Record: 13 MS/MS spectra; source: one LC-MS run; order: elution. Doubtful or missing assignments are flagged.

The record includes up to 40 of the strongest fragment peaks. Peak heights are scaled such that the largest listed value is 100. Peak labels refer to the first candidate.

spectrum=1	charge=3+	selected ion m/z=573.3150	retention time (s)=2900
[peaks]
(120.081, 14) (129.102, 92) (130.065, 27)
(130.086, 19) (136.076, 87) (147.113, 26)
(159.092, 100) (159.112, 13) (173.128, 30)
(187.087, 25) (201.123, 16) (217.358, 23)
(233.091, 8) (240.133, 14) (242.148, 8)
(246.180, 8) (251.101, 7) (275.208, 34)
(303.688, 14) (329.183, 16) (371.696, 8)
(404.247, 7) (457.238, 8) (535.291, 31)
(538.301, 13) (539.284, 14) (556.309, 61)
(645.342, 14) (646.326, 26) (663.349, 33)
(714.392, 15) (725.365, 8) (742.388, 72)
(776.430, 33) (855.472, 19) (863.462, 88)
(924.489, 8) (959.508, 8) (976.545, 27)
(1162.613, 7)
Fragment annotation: 129.10: y1-H2O | 130.09: y1-NH3 | 147.11: y1 | 159.09: immonium W | 173.13: internal LS-CO | 201.12: internal LS | 242.15: internal LQ | 275.21: y2 | 329.18: internal SLQ | 371.70: b6^2+ | 404.25: y3 | 457.24: b4 | 535.29: y4 | 538.30: b5-H2O | 539.28: b5-NH3 | 556.31: b5 | 645.34: y5-H2O | 646.33: y5-NH3 | 663.35: y5 | 714.39: a6 | 725.37: b6-NH3 | 742.39: b6 | 776.43: y6 | 855.47: b7 | 863.46: y7 | 924.49: b8-H2O | 959.51: y8-NH3 | 976.55: y8 | 1162.61: y9
ID: KAQEVWLSLQMEKK (confidence 99%)
Formula: C77H128N20O22S | Calculated mass: 1716.9233 Da | Bonds covered: 10 of 13 | Protein's organism: Streptococcus mutans

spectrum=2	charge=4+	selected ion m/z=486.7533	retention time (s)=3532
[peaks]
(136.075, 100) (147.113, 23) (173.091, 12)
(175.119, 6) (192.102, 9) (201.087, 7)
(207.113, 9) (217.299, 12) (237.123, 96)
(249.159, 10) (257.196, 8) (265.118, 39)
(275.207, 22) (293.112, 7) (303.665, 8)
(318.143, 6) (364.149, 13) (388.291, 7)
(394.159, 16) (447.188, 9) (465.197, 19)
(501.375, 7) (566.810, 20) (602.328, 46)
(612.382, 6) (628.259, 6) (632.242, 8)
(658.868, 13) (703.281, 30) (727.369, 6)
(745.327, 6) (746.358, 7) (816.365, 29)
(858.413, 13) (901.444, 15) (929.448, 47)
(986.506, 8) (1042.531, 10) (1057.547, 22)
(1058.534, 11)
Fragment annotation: 136.08: immonium Y | 147.11: y1 | 173.09: internal EA-CO | 201.09: internal EA | 237.12: a2 | 257.20: y2-H2O | 265.12: b2 | 275.21: y2 | 293.11: internal YE | 364.15: internal YEA | 388.29: y3 | 394.16: b3 | 447.19: b4-H2O | 465.20: b4 | 501.38: y4 | 566.81: y9^2+ | 602.33: y10^2+ | 628.26: b5 | 658.87: y11^2+
ID: TYEAYIAMNRDDLLKK (confidence 99%)
Formula: C86H138N22O27S | Calculated mass: 1942.9822 Da | Bonds covered: 10 of 15 | Protein's organism: Streptococcus mutans

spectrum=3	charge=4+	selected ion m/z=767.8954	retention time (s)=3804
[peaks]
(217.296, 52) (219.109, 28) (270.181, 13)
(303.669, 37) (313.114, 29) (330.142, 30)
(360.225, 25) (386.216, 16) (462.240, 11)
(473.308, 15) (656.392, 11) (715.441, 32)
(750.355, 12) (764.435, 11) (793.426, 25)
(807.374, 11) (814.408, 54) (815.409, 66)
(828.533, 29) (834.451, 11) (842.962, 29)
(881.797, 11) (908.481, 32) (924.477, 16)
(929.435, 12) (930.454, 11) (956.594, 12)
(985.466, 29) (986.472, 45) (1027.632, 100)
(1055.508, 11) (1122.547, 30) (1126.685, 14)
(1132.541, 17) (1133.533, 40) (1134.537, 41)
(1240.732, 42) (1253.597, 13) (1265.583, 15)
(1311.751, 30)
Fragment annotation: 313.11: b3-NH3 | 330.14: b3 | 360.23: y3 | 473.31: y4 | 656.39: y12^2+ | 715.44: y6 | 750.36: b7-NH3 | 807.37: b8-NH3 | 828.53: y7 | 834.45: y16-NH3^2+ | 842.96: y16^2+ | 908.48: y17^2+ | 956.59: y8 | 1027.63: y9 | 1122.55: b12 | 1126.69: y10 | 1240.73: y11 | 1253.60: b13 | 1311.75: y12
ID: SNQPPSRGGLGAMMGTSQANVAQINKLNVK (confidence 90%)
Formula: C127H218N42O42S2 | Calculated mass: 3067.5655 Da | Bonds covered: 13 of 29 | Protein's organism: Streptococcus mutans

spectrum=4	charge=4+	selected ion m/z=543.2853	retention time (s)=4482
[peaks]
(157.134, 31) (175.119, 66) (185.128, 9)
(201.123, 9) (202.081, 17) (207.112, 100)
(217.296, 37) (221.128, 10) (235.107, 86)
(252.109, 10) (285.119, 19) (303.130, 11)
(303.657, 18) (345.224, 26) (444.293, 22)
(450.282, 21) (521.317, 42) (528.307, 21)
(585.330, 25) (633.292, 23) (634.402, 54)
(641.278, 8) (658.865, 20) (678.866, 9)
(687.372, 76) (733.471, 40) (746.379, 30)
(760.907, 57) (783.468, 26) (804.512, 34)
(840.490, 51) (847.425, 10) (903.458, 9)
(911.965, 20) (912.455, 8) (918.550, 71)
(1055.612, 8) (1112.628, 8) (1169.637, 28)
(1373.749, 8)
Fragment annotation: 157.13: internal AI-CO | 175.12: y1 | 185.13: internal AI | 201.12: internal IS | 202.08: internal SN | 207.11: a2 | 235.11: b2 | 252.11: internal HN | 285.12: internal SNT-H2O | 303.13: internal SNT | 450.28: y3 | 521.32: y4 | 528.31: y9^2+ | 585.33: y11^2+ | 633.29: b6-NH3 | 634.40: y5 | 658.87: y12^2+ | 678.87: y13-NH3^2+ | 687.37: y13^2+ | 733.47: y6 | 760.91: y14^2+ | 804.51: y7 | 903.46: y17-NH3^2+ | 911.97: y17^2+ | 918.55: y8 | 1055.61: y9 | 1112.63: y10 | 1169.64: y11 | 1373.75: y13
ID: YAISNTFGFGGHNAVLAFKR (confidence 99%)
Formula: C101H148N28O26 | Calculated mass: 2169.1120 Da | Bonds covered: 15 of 19 | Protein's organism: Streptococcus mutans

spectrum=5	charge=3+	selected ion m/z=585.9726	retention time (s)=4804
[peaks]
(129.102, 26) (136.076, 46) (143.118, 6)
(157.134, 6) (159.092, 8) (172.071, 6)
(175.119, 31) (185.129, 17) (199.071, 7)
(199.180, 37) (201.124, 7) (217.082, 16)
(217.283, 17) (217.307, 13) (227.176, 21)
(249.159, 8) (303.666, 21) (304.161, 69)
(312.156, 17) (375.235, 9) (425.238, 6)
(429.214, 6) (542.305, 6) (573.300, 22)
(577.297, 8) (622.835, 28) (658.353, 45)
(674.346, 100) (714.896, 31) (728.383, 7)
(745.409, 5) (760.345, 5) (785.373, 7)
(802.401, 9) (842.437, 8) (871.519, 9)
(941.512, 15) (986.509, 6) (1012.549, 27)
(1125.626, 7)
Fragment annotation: 159.09: immonium W | 175.12: y1 | 199.18: a2 | 227.18: b2 | 375.24: y3 | 429.21: internal LEW | 542.31: b4 | 577.30: y5 | 674.35: y6 | 785.37: y7-NH3 | 802.40: y7
ID: ILEWLGNGAQPSDTVR (confidence 90%)
Formula: C77H122N22O25 | Calculated mass: 1754.8951 Da | Bonds covered: 7 of 15 | Protein's organism: Streptococcus mutans

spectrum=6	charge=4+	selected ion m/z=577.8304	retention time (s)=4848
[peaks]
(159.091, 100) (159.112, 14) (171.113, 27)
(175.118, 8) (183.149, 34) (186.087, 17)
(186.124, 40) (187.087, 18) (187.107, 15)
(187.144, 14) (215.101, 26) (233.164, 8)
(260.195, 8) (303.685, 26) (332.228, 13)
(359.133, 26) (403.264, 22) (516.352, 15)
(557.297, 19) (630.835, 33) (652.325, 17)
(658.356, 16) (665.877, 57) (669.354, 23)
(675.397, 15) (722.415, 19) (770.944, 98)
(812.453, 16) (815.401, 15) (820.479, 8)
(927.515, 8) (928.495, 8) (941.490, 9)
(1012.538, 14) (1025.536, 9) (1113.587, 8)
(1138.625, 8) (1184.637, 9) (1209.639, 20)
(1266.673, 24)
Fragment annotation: 171.11: b2 | 332.23: y3 | 403.26: y4 | 516.35: y5 | 652.33: b7-NH3 | 665.88: y12^2+ | 669.35: b7 | 722.42: y13^2+ | 770.94: y14^2+ | 820.48: y15^2+ | 927.52: y17^2+
ID: GLANVDVVPIGEDRFPIIAGKK (confidence 90%)
Formula: C105H174N28O30 | Calculated mass: 2307.2951 Da | Bonds covered: 9 of 21 | Protein's organism: Streptococcus mutans

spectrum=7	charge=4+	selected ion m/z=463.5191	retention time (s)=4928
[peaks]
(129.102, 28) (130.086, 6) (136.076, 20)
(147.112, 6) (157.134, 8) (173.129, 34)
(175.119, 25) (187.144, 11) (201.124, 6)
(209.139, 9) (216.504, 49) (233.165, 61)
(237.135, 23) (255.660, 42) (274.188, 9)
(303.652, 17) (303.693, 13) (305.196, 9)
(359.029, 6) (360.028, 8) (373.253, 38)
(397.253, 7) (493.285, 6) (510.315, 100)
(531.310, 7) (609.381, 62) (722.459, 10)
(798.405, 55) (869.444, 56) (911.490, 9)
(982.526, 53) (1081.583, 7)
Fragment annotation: 175.12: y1 | 209.14: internal VH-CO | 233.17: a2 | 237.14: internal VH | 255.66: y4^2+ | 274.19: y2 | 305.20: y5^2+ | 373.25: y3 | 397.25: y7^2+ | 493.29: y4-NH3 | 510.32: y4 | 609.38: y5 | 722.46: y6
ID: FLANIREVDAIVHVVR (confidence 90%)
Formula: C84H139N25O22 | Calculated mass: 1850.0527 Da | Bonds covered: 7 of 15 | Protein's organism: Streptococcus mutans

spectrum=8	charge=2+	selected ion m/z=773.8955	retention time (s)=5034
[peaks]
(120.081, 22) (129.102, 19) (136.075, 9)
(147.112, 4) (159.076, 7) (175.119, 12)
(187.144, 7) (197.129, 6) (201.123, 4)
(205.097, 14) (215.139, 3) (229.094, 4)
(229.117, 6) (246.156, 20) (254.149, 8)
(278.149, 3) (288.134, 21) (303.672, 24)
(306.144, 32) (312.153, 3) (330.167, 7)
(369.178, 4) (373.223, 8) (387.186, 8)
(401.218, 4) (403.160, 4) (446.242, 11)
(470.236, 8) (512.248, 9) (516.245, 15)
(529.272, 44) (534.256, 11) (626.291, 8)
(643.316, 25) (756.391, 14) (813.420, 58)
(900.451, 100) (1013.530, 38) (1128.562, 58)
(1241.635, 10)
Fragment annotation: 120.08: immonium F | 159.08: internal GT | 175.12: y1 | 187.14: internal TL-CO | 197.13: internal TL-H2O | 201.12: internal LS | 205.10: b2 | 215.14: internal TL | 229.12: internal LD | 246.16: y2 | 278.15: a3 | 288.13: b3-H2O | 306.14: b3 | 312.15: internal TLD-H2O | 330.17: internal TLD | 387.19: internal GTLD | 401.22: b4-H2O | 512.25: y5-NH3 | 516.25: b5-H2O | 529.27: y5 | 534.26: b5 | 626.29: y6-NH3 | 643.32: y6 | 756.39: y7 | 813.42: y8 | 900.45: y9 | 1013.53: y10 | 1128.56: y11 | 1241.64: y12
ID: FGTLDLSGLNPGEAR (confidence 99%)
Formula: C67H107N19O23 | Calculated mass: 1545.7787 Da | Bonds covered: 11 of 14 | Protein's organism: Streptococcus mutans

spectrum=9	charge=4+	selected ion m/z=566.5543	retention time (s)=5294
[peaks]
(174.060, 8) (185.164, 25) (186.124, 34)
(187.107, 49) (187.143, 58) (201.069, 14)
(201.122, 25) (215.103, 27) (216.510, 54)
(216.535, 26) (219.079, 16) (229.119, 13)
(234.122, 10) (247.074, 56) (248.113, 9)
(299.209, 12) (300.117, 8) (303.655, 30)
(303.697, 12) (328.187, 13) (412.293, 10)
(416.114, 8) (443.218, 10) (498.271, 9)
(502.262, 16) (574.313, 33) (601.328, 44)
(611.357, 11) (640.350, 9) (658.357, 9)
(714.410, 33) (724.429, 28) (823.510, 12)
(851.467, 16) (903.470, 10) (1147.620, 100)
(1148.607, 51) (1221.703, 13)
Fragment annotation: 219.08: a2 | 247.07: b2 | 299.21: internal IGK | 328.19: internal DVI | 412.29: internal IGKI | 502.26: y5 | 574.31: y11^2+ | 601.33: y6 | 714.41: y7 | 851.47: y8 | 1147.62: y11
ID: MDVIDMIGKIPAQHIVSNGPK (confidence 90%)
Formula: C99H167N27O29S2 | Calculated mass: 2262.1864 Da | Bonds covered: 6 of 20 | Protein's organism: Streptococcus mutans

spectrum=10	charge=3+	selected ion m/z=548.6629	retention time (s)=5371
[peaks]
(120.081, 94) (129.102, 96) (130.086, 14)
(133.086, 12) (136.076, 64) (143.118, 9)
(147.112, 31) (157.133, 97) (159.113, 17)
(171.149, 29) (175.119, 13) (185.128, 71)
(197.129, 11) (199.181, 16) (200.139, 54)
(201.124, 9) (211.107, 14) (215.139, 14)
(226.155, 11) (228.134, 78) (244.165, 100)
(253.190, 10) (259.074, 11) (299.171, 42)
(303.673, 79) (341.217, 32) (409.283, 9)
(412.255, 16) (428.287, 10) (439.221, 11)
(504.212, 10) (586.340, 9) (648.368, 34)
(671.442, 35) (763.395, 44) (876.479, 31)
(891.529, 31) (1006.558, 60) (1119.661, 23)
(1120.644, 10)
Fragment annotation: 129.10: y1-H2O | 130.09: y1-NH3 | 136.08: immonium Y | 147.11: y1 | 157.13: a2 | 185.13: b2 | 226.16: y2-H2O | 244.17: y2 | 299.17: internal ALN | 341.22: internal LNL | 412.26: b4 | 428.29: internal SVKI | 671.44: y6 | 891.53: y8 | 1006.56: y9
ID: IALNLLDGYSVKIPK (confidence 98%)
Formula: C77H130N18O21 | Calculated mass: 1642.9658 Da | Bonds covered: 7 of 14 | Protein's organism: Streptococcus mutans

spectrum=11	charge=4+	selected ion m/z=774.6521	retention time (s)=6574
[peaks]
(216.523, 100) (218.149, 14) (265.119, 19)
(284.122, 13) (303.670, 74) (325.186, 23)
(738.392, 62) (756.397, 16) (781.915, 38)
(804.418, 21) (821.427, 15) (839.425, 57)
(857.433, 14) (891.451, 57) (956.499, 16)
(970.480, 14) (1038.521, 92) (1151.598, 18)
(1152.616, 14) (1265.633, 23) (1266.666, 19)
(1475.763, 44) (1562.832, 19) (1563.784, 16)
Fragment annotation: 218.15: y2 | 265.12: internal TY | 325.19: internal PIN | 738.39: y14^2+ | 756.40: b7 | 781.92: y15^2+ | 804.42: y8 | 839.43: b8-H2O | 857.43: b8 | 891.45: y9 | 956.50: b9 | 1038.52: y10 | 1151.60: y11 | 1265.63: y12 | 1475.76: y14 | 1562.83: y15
ID: ENKGDLVTVAETYISPINLFSGTENGKAK (confidence 90%)
Formula: C136H219N35O47 | Calculated mass: 3094.5823 Da | Bonds covered: 11 of 28

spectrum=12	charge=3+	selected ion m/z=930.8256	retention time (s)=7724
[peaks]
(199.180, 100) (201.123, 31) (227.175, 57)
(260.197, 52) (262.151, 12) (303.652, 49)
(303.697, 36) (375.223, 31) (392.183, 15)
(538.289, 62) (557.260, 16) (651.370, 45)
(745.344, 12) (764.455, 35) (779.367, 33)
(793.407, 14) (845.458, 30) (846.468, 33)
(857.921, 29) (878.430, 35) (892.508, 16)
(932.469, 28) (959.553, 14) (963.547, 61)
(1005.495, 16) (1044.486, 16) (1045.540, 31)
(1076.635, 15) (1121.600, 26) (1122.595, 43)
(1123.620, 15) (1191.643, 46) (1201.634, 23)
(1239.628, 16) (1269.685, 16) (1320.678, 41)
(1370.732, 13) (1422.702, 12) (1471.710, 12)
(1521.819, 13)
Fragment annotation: 199.18: a2 | 201.12: internal IS | 227.18: b2 | 260.20: y2 | 375.22: y3 | 392.18: internal DIY | 538.29: y4 | 651.37: y5 | 764.46: y6 | 857.92: b15^2+ | 892.51: y7 | 963.55: y8 | 1005.50: b18-NH3^2+ | 1076.64: y9 | 1191.64: y10 | 1320.68: y11
ID: LISPPPHHDIYSIEDLAQLIYDLK (confidence 90%)
Formula: C130H200N30O38 | Calculated mass: 2789.4640 Da | Bonds covered: 11 of 23 | Protein's organism: Streptococcus mutans

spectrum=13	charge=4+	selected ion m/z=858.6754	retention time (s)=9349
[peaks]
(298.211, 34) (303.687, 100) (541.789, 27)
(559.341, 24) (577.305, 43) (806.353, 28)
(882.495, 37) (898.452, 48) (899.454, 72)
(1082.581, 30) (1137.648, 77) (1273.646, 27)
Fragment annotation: 298.21: b3 | 806.35: y7 | 898.45: b8 | 1082.58: b10
ID: ILAIEDQDLAAALADFAEEQGKIAEESTNELN (confidence 60%)

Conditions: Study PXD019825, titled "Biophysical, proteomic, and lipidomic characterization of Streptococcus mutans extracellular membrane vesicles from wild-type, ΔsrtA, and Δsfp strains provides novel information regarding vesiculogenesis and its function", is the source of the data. The biological source of the sample is Streptococcus mutans serotype C. Recorded for this sample: material: cytoplasmic membrane; medium: Terleckyj defined medium; genotype: wild type. The digesting enzyme was trypsin. Spectra from Q Exactive HF.